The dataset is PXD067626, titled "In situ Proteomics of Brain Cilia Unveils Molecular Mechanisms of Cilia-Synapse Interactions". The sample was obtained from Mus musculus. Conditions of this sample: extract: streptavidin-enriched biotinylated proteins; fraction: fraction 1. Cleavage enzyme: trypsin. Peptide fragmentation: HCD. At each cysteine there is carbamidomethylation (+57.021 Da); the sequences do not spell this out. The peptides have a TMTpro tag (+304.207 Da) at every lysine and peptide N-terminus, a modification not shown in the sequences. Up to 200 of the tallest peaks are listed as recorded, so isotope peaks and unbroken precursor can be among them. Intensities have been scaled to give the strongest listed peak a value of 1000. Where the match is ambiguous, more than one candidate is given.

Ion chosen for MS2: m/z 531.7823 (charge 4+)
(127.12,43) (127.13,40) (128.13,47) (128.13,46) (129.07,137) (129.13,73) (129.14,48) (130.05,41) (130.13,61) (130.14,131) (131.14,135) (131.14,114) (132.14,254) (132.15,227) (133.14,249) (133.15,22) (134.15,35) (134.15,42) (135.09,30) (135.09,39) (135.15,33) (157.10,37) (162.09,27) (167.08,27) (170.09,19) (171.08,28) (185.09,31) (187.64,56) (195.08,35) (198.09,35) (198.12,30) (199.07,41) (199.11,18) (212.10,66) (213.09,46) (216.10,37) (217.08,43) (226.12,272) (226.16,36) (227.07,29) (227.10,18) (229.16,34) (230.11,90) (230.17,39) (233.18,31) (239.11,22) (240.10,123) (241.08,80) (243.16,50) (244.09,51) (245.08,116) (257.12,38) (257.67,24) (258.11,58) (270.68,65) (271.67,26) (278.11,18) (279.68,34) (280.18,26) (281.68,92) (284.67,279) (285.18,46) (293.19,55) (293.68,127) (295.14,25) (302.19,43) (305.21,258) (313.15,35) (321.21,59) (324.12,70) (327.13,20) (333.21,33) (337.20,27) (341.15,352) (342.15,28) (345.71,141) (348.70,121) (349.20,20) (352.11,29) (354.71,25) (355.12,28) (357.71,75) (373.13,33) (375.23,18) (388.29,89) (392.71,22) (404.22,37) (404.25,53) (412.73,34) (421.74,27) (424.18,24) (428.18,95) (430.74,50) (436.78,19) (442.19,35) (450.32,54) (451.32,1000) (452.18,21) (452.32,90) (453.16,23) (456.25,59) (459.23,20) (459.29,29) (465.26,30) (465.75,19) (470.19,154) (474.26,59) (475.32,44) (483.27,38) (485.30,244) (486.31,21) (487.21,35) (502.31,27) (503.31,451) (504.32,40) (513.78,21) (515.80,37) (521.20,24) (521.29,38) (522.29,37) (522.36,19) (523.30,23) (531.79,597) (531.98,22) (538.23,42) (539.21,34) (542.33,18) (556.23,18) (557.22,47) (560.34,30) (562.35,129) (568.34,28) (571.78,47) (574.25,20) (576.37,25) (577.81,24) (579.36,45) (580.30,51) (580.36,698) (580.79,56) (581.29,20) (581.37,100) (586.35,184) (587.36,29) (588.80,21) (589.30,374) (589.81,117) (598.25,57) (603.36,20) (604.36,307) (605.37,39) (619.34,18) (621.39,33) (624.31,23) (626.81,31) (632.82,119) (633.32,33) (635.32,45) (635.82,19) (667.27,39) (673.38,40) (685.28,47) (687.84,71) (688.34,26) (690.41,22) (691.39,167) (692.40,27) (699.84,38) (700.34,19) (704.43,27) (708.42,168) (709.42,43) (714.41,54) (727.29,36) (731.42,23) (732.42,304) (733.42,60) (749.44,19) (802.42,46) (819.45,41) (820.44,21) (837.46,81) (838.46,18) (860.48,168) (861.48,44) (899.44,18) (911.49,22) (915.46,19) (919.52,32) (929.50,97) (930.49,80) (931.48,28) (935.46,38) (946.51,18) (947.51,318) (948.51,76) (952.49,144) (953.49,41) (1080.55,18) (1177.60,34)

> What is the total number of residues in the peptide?
13 amino acid residues.

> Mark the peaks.
m/z 451.32: y1
m/z 580.36: y2
m/z 503.31: b2
m/z 589.30: y7²⁺
m/z 341.15: internal-PQD
m/z 947.51: b6
m/z 604.36: b3
m/z 732.42: b4
m/z 226.12: internal-PQ
m/z 305.21: intact tag
m/z 132.14: tag reporter
m/z 133.14: tag reporter
m/z 485.30: b2-H2O
m/z 132.15: tag reporter
m/z 586.35: b3-H2O
m/z 708.42: y3
m/z 860.48: b5
m/z 691.39: y3-NH3
m/z 470.19: internal-PQDE
m/z 952.49: y5
m/z 345.71: y3-H2O²⁺
m/z 131.14: tag reporter
m/z 130.14: tag reporter
m/z 562.35: y2-H2O
m/z 240.10: internal-EQ-H2O
m/z 632.82: y8²⁺
m/z 589.81: y7²⁺ iso1
m/z 245.08: internal-DE
m/z 131.14: tag reporter
m/z 581.37: y2 iso1
m/z 929.50: b6-H2O
m/z 428.18: internal-SPQD
m/z 281.68: y2-H2O²⁺
m/z 452.32: y1 iso1
m/z 230.11: internal-TQ
m/z 837.46: y4
m/z 930.49: b6-NH3
m/z 948.51: b6 iso1
m/z 129.13: tag reporter
m/z 687.84: y9-H2O²⁺
m/z 212.10: internal-TQ-H2O
m/z 130.13: tag reporter
m/z 733.42: b4 iso1
m/z 258.11: internal-EQ
m/z 598.25: internal-PQDEQ
m/z 580.79: y7-NH3²⁺
m/z 714.41: b4-H2O
m/z 580.30: y7-H2O²⁺
m/z 244.09: internal-QD
m/z 129.14: tag reporter
m/z 128.13: tag reporter
m/z 128.13: tag reporter
m/z 475.32: a2
m/z 861.48: b5 iso1
m/z 217.08: internal-DE-CO
m/z 709.42: y3 iso1
m/z 127.12: tag reporter
m/z 134.15: tag reporter
m/z 953.49: y5 iso1
m/z 819.45: y4-H2O
m/z 127.13: tag reporter
m/z 504.32: b2 iso1
m/z 605.37: b3 iso1
m/z 935.46: y5-NH3
m/z 257.12: internal-QQ
m/z 216.10: internal-QS
m/z 157.10: internal-SP-CO
m/z 226.16: y1²⁺
m/z 727.29: internal-PQDEQE
m/z 313.15: internal-QSP
m/z 134.15: tag reporter
m/z 198.09: internal-QS-H2O
m/z 1177.60: y7
m/z 135.15: tag reporter
m/z 373.13: internal-QDE
m/z 633.32: y8²⁺ iso1
m/z 919.52: a6
m/z 185.09: internal-SP
m/z 198.12: internal-PQ-CO
m/z 227.07: internal-DE-H2O
m/z 587.36: b3-H2O iso1
m/z 342.15: internal-PQD iso1
m/z 355.12: internal-QDE-H2O
m/z 931.48: b6-NH3 iso1
m/z 704.43: a4
m/z 692.40: y3-NH3 iso1
m/z 167.08: internal-SP-H2O
m/z 688.34: y9-H2O²⁺ iso1
m/z 354.71: y3²⁺
m/z 295.14: internal-QSP-H2O
m/z 576.37: a3
m/z 624.31: y8-NH3²⁺
m/z 133.15: tag reporter
m/z 690.41: y3-H2O
m/z 820.44: y4-NH3
m/z 486.31: b2-H2O iso1
m/z 581.29: y7-NH3²⁺ iso1
m/z 838.46: y4 iso1
m/z 1080.55: y6

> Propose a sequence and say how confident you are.
PTTQQSPQDEQEK
Confidence: confident, 99%
Close rivals: none close

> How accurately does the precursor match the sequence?
Referenced to the computed m/z of 531.7821, the error is +0.4 ppm.